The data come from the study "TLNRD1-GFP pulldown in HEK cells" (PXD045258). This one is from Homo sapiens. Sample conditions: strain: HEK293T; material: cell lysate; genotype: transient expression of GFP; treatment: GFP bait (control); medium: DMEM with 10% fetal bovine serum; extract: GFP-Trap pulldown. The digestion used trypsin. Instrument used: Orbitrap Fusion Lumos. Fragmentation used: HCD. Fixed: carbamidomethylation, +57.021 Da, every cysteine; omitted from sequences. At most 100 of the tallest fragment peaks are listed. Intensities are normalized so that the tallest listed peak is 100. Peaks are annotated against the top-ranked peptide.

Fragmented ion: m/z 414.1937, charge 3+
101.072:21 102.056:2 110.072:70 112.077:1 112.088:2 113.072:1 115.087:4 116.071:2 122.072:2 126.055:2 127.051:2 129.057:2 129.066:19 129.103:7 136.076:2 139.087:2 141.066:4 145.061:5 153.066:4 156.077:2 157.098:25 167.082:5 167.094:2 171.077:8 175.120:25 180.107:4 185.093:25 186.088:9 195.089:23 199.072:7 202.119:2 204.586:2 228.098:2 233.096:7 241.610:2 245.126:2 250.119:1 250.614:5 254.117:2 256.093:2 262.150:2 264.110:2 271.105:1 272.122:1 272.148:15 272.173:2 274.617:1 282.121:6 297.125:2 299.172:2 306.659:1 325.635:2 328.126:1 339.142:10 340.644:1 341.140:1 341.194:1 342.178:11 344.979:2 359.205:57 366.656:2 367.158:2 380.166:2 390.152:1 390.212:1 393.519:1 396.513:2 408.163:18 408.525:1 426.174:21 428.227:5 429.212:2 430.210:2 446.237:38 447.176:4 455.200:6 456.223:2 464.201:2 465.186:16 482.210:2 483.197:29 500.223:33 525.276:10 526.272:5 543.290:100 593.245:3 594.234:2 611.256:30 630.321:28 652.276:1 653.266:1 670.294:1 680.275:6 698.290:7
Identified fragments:
y1 175.12
y2 262.15
y3 359.21
y3²⁺ 180.11
y4 446.24
y5 543.29
y5²⁺ 272.15
y6 630.32
b2 195.09
b3 282.12
b4 339.14
b5 426.17
b6 483.20
b7 611.26
b8 698.29
y2-NH3 245.13
y3-H2O 341.19
y3-NH3 342.18
y4-H2O 428.23
y4-NH3 429.21
y5-H2O 525.28
y6-H2O²⁺ 306.66
b3-H2O 264.11
b5-H2O 408.16
b5-H2O²⁺ 204.59
b6-H2O 465.19
b6-H2O²⁺ 233.10
b7-H2O 593.25
b7-NH3 594.23
b7-H2O²⁺ 297.13
b8-H2O 680.28
b8-H2O²⁺ 340.64
a2 167.09
a6 455.20
a8 670.29
internal GS-H2O 127.05
internal GS 145.06
internal SP-CO 157.10
internal SP-H2O 167.08
internal SP 185.09
internal GQ 186.09
immonium Q 101.07
immonium H 110.07
immonium R-NH3 112.09
Proposed peptide: HGSGSGQSPSPSR
Match confidence: 99%
Elemental formula: C48H77N19O20 | Monoisotopic mass: 1239.5592 Da | Error: +0.0 ppm | Protein match: Hornerin (HRNR, Q86YZ3) | Species: Homo sapiens | Observed mass: 1239.559 Da